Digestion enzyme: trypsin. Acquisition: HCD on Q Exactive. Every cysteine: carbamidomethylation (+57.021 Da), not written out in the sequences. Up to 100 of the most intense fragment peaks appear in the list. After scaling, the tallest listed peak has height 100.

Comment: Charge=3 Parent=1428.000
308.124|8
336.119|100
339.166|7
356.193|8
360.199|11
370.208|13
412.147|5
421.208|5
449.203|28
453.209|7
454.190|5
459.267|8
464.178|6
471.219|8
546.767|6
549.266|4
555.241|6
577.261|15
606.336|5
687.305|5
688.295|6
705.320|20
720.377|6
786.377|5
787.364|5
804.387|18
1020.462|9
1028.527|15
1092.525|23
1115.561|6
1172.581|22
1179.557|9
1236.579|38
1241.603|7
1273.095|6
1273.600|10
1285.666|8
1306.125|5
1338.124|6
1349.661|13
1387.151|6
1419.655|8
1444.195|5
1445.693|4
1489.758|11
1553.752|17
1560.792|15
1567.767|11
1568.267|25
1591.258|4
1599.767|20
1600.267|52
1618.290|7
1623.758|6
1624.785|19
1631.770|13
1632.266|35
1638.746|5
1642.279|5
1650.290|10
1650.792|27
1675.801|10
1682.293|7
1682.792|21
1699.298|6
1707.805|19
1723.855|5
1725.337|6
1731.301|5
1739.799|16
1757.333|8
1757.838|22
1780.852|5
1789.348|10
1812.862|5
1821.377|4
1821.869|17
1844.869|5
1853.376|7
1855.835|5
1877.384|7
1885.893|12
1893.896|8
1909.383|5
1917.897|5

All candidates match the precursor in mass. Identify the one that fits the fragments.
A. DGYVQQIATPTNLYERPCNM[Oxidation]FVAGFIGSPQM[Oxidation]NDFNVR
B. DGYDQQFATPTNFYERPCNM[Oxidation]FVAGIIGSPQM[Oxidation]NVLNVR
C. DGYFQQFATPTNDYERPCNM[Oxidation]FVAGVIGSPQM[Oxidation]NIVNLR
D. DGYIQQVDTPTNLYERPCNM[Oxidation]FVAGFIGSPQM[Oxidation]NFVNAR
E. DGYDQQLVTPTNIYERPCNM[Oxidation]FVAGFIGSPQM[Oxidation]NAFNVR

D, namely DGYIQQVDTPTNLYERPCNM[Oxidation]FVAGFIGSPQM[Oxidation]NFVNAR.

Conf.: secure, 99%
Peak identities:
| m/z | ion |
|---|---|
| 360.199 | y3 |
| 459.267 | y4 |
| 606.336 | y5 |
| 720.377 | y6 |
| 1092.525 | y9 |
| 546.767 | y9 2+ |
| 1179.557 | y10 |
| 1236.579 | y11 |
| 1349.661 | y12 |
| 1553.752 | y14 |
| 1624.785 | y15 |
| 1723.855 | y16 |
| 1273.095 | y22 2+ |
| 1631.770 | y28 2+ |
| 1682.293 | y29 2+ |
| 1739.799 | y30 2+ |
| 1789.348 | y31 2+ |
| 1853.376 | y32 2+ |
| 336.119 | b3 |
| 449.203 | b4 |
| 577.261 | b5 |
| 705.320 | b6 |
| 804.387 | b7 |
| 1020.462 | b9 |
| 1445.693 | b13 |
| 1893.896 | b16 |
| 1028.527 | y9-CH4SO |
| 1115.561 | y10-CH4SO |
| 1172.581 | y11-CH4SO |
| 1285.666 | y12-CH4SO |
| 1489.758 | y14-CH4SO |
| 1560.792 | y15-CH4SO |
| 1599.767 | y28-CH4SO 2+ |
| 1650.290 | y29-CH4SO 2+ |
| 1707.805 | y30-CH4SO 2+ |
| 1731.301 | y30-NH3 2+ |
| 1757.333 | y31-CH4SO 2+ |
| 1821.377 | y32-CH4SO 2+ |
| 687.305 | b6-H2O |
| 688.295 | b6-NH3 |
| 786.377 | b7-H2O |
| 787.364 | b7-NH3 |
| 1699.298 | b30-H2O 2+ |
| 308.124 | a3 |
| 421.208 | a4 |
| 549.266 | a5 |
| 356.193 | int(QQV) |
| 370.208 | int(IQQ) |
| 471.219 | int(QQVD) |
| 1273.600 | y22 2+ M+1 |
| 1600.267 | y28-CH4SO 2+ M+1 |
| 1632.266 | y28 2+ M+1 |
| 1650.792 | y29-CH4SO 2+ M+1 |
| 1682.792 | y29 2+ M+1 |
| 1757.838 | y31-CH4SO 2+ M+1 |
| 1821.869 | y32-CH4SO 2+ M+1 |